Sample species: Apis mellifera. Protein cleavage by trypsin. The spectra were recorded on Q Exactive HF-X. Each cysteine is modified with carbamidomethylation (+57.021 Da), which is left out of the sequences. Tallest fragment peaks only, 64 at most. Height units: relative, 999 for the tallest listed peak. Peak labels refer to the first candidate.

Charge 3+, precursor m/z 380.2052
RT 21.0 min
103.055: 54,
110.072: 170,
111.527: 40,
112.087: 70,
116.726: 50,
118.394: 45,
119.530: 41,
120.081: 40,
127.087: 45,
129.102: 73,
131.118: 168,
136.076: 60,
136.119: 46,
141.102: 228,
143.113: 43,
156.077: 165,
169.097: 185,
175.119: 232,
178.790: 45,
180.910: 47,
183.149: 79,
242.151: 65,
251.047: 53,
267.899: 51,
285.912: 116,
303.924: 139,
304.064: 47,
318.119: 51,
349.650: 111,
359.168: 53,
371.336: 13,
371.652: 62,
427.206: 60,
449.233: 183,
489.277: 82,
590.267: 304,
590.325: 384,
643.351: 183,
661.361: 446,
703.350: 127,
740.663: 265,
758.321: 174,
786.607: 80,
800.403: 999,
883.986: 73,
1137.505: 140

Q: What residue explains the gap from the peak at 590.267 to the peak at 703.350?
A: The spacing comes out at 113.083. That corresponds to leucine or isoleucine (L/I), residue mass 113.084.

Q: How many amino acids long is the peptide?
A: Its length is 9 residues.

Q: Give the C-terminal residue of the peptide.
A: R, that is, arginine.

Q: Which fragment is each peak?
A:
175.119	y(1)
427.206	y(3)
590.267	y(4)
703.350	y(5)
800.403	y(6)
449.233	y(7)^2
242.151	b(2)
110.072	immonium H
112.087	immonium R-NH3
136.076	immonium Y

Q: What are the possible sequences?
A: IQPPLYHDR - 0.99